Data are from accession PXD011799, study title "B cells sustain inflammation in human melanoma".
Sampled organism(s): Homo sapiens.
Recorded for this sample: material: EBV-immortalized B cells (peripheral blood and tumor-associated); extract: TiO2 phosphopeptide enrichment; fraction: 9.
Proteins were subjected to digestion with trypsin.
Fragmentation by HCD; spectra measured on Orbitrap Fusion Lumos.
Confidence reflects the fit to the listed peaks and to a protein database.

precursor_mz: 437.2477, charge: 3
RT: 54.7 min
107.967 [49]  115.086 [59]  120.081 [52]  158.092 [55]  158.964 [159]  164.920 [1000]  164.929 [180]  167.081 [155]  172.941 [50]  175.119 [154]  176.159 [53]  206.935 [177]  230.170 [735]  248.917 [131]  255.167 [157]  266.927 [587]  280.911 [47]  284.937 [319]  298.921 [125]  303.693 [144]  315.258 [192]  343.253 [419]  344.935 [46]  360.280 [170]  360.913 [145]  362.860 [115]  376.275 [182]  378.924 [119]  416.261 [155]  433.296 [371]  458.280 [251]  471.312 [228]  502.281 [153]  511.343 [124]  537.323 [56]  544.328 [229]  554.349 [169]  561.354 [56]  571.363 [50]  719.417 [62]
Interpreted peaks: y1 (376.275); y2 (433.296); y3 (561.354); b1 (343.253); b2 (471.312); y3-NH3 (544.328); b3-H3PO4 (554.349); a1 (315.258); whole tag (230.170)
Putative peptide: (tmt)-LQT(ph)PQGK(tmt), near certain, 99%
Chemical formula: C49[13C]8H99N12[15N]2O18P | Theoretical neutral mass: 1308.7208 Da | Precursor mass error: +0.3 ppm | Matched intensity: 34% | Bonds covered: 5 of 6 | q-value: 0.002 | Source protein: Disintegrin and metalloproteinase domain-containing protein 19 (ADAM19, Q9H013) | Location: 767-773 | Protein's organism: Homo sapiens | Order not shown by the fragments: T3-P4